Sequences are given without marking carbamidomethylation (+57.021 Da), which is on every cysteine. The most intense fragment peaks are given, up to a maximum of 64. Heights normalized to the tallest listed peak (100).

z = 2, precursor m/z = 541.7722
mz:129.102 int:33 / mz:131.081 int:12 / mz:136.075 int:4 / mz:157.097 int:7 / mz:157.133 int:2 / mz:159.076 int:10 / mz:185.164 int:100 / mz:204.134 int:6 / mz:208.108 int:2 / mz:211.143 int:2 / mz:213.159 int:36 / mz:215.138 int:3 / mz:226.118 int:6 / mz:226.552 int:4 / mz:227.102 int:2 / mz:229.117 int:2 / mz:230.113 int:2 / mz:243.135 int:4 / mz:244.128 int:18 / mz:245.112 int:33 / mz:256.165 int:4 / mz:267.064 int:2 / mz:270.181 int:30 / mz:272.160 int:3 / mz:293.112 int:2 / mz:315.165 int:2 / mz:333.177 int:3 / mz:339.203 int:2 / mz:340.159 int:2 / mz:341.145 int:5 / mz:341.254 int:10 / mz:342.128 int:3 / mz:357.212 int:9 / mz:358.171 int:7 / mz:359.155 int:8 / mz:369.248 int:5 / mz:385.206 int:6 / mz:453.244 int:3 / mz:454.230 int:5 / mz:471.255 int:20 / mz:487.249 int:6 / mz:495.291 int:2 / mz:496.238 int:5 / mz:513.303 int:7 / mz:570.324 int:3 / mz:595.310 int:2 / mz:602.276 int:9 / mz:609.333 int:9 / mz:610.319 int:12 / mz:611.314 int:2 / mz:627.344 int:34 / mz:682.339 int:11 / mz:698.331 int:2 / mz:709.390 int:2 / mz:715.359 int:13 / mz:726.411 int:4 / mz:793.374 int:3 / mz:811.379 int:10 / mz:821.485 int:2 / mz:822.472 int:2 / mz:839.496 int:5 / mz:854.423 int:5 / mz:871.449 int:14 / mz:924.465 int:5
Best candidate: SALESVYEGK
Certainty: 0.90
Formula: C47H75N11O18
Calculated mass: 1081.5292 Da
Explained intensity: 18%
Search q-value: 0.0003
Species: Fervidobacterium changbaicum
Neutral mass: 1081.530 Da
Order not fixed by the main ion series: S1-A2, G9-K10
Fragment annotation: 204.134 = y(2), 333.177 = y(3), 496.238 = y(4), 595.310 = y(5), 682.339 = y(6), 811.379 = y(7), 924.465 = y(8), 159.076 = b(2), 272.160 = b(3), 129.102 = y(1)-18, 315.165 = y(3)-18, 793.374 = y(7)-18, 131.081 = a(2), 136.075 = imm Y

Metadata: Sample organism: Fervidobacterium changbaicum. Proteins were proteolysed with trypsin. These spectra were measured on Orbitrap Exploris 480.